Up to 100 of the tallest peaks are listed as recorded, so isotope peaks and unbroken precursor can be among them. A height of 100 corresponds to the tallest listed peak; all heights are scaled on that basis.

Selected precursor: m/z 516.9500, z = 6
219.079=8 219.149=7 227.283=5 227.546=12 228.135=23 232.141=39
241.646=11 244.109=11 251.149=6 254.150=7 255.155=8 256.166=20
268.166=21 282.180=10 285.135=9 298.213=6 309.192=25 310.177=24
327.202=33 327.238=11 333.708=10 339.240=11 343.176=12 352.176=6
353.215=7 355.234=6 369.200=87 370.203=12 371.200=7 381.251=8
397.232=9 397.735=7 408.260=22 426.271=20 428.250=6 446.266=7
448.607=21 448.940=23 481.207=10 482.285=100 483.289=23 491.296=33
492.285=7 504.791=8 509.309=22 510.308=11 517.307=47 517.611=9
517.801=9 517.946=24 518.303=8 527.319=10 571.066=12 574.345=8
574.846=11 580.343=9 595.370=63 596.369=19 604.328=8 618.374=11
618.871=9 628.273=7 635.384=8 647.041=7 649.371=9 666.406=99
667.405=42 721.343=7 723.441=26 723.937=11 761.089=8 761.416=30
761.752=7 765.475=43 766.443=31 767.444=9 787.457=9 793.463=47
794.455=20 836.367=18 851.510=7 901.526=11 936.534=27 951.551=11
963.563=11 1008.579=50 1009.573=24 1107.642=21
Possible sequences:
1. QVVVTASMDDLHFHAPIKVGWVALLHGR, almost certain
Elemental formula: C142H222N40O36S | Monoisotopic mass: 3095.6491 Da | Share of listed intensity explained: 60% | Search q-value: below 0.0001
Fragment annotation:
482.285: y4
666.406: y6
369.200: y3
595.370: y5
1008.579: y9
765.475: y7
667.405: y6 13C
232.141: y2
327.202: b3
723.441: y13 2+
309.192: b3-H2O
310.177: b3-NH3
228.135: b2
483.289: y4 13C
408.260: b4-H2O
509.309: b5-H2O
1107.642: y10
426.271: b4
596.369: y5 13C
370.203: y3 13C
343.176: int VGW
339.240: int PIK
241.646: y4 2+
618.374: y11 2+
510.308: b5-H2O 13C
951.551: y8
244.109: int GW
723.937: y13 2+ 13C
333.708: y6 2+
481.207: int DDLH
527.319: b5
282.180: int API
580.343: b6-H2O
285.135: int HF
618.871: y11 2+ 13C
761.089: y20 3+
504.791: y9 2+
219.079: int SM
251.149: int LH
298.213: int VVV
352.176: y3-NH3

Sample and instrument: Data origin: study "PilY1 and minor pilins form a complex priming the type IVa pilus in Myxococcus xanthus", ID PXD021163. In terms of species, the sample is from Myxococcus xanthus DK 1622. Sample details: strain: DK1622 derivative. The enzyme used for digestion was trypsin. Instrument of acquisition: Q Exactive.